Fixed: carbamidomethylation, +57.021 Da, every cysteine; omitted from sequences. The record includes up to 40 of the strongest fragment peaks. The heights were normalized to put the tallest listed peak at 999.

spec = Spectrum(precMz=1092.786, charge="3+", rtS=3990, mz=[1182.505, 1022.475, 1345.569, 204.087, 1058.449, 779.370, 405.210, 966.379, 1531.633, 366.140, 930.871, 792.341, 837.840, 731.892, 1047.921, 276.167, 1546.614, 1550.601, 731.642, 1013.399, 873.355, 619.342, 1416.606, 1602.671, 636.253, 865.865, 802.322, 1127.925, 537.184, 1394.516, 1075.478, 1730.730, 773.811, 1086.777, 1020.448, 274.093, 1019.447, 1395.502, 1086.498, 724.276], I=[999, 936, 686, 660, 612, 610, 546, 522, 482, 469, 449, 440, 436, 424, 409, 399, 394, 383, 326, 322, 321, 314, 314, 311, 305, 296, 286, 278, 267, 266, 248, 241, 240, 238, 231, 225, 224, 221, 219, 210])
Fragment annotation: 276.167 y2 +TR; 405.210 y3 +E; 619.342 y5 +TL; 779.370 y6 +C; 1022.475 y8 +GW; 1182.505 y9 +C; 1345.569 y10 +Y; 1416.606 y11 +A; 1531.633 y12 +D; 1602.671 y13 +A; 1730.730 y15 +GA; 865.865 y15 2+; 724.276 b13 2+; 1546.614 b14 +V; 773.811 b14 2+; 802.322 b15 2+ +G; 837.840 b16 2+ +A; 873.355 b17 2+ +A; 930.871 b18 2+ +D; 1047.921 b20 2+ +AY; 1086.777 precursor-H2O 3+
Match: VAACEVHSTCGDCVGAADAYCGWCTLETR
Assignment confidence: 90%
Other candidates: -
Modified residues: only the fixed ones; Share of listed intensity explained: 58%; Bonds covered: 13 of 28; Protein: Plexin-D1 (Plxnd1, Q3UH93); Measured neutral mass: 3275.336 Da; Order not fixed by the main ion series: V1-C13, G22-W23, T25-L26, T28-R29

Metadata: Experimental condition: organism: Mus musculus; material: brain; treatment: hexosaminidase. Proteins were digested with trypsin. Which instrument and fragmentation? Orbitrap Fusion Lumos and HCD.